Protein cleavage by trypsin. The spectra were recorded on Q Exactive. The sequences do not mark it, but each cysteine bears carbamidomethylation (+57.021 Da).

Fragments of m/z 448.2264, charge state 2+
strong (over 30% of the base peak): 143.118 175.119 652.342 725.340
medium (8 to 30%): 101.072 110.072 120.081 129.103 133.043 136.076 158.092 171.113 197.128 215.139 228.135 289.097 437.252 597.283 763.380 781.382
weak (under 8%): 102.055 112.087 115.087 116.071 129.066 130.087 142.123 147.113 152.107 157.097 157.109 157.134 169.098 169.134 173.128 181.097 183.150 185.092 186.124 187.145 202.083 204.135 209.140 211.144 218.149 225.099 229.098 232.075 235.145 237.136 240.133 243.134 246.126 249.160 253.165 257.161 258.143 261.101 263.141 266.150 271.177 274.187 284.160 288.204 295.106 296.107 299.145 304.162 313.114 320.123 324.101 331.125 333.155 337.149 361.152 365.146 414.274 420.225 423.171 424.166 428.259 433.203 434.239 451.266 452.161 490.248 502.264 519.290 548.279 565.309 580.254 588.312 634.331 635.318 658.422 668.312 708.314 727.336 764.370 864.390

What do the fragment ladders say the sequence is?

For precursor m/z 448.2264 and charge 2+: neutral mass 894.438 Da.

y ions in order from the C-terminus, measured from water plus a proton (19.018):
y1 175.119: +156.101 = R
y2 274.187: +99.068 = V
y3 437.252: +163.065 = Y
y4 597.283: +160.031 = C(+57.02)
y5 668.312: +71.029 = A
y6 725.340: +57.028 = G
Subtracting the last y ion from MH+: 170.11 = tentatively A + V, or G + L/I, order unknown

b ladder, starting at 1.007 for a proton, read from the N-terminus:
b2 171.113: +170.106 = tentatively A + V, or G + L/I, order unknown
b3 228.135: +57.022 = G

These singly charged ions give only part of the sequence: {170.106}GACYVR.

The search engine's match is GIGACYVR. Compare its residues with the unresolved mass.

GI weighs 170.106, for the gap of 170.106.
Its calculated mass is 894.438 Da, and the precursor gives 894.438.

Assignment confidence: very high
Marked peaks:
101.07  int. GA-CO
112.09  imm(R-NH3)
129.07  int. GA
133.04  imm(C(cam))
136.08  imm(Y)
143.12  a(2)+
157.11  y(1)-H2O+
158.09  y(1)-NH3+
171.11  b(2)+
175.12  y(1)+
228.14  b(3)+
232.08  int. AC
235.15  int. YV-CO
257.16  y(2)-NH3+
263.14  int. YV
274.19  y(2)+
289.10  int. GAC
296.11  int. CY-CO
299.15  y(4)++
324.10  int. CY
420.23  y(3)-NH3+
423.17  int. CYV
437.25  y(3)+
452.16  int. GACY
580.25  y(4)-NH3+
597.28  y(4)+
668.31  y(5)+
708.31  y(6)-NH3+
725.34  y(6)+